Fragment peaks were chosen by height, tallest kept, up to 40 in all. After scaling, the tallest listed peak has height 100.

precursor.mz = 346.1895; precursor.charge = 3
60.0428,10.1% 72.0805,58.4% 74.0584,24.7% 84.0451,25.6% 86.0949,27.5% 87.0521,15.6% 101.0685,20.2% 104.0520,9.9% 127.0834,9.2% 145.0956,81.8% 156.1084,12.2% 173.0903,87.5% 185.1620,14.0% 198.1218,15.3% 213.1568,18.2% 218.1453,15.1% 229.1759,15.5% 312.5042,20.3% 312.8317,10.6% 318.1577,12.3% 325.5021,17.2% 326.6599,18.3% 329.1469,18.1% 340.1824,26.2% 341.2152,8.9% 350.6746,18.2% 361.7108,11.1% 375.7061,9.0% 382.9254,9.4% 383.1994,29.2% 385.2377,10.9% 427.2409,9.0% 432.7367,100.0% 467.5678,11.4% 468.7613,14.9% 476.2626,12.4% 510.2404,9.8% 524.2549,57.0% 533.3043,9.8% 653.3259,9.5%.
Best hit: TAVLQPHDR
P(correct): 0.95
Modifications: none
Error: +0.5 ppm
Share of listed intensity explained: 67%
Bonds covered: 5 of 8
Specificity: one end was not made by the enzyme
Fragment matches: y4 = 524.2549, y5²⁺ = 326.6599, y6²⁺ = 383.1994, y7²⁺ = 432.7367, y8³⁺ = 312.5042, b2 = 173.0903, b4 = 385.2377, a1 = 74.0584, a2 = 145.0956, p-H2O³⁺ = 340.1824, internal-VL-CO = 185.1620, internal-VL = 213.1568, internal-VLQ = 341.2152, imm. V = 72.0805, imm. Q-NH3 = 84.0451, imm. L/I = 86.0949

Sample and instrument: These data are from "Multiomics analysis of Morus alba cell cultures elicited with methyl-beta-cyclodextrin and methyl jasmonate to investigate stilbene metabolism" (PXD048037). This sample is of Morus alba origin. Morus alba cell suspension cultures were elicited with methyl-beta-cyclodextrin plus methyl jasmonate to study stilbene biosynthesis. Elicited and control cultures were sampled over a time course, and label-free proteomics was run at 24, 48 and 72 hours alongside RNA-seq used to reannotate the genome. Conditions of this sample: material: suspension culture cells; extract: total protein, phenol extraction, tryptic digest. Protease: trypsin. Instrument used: 6550 iFunnel Q-TOF LC/MS. Fragmentation used: CID.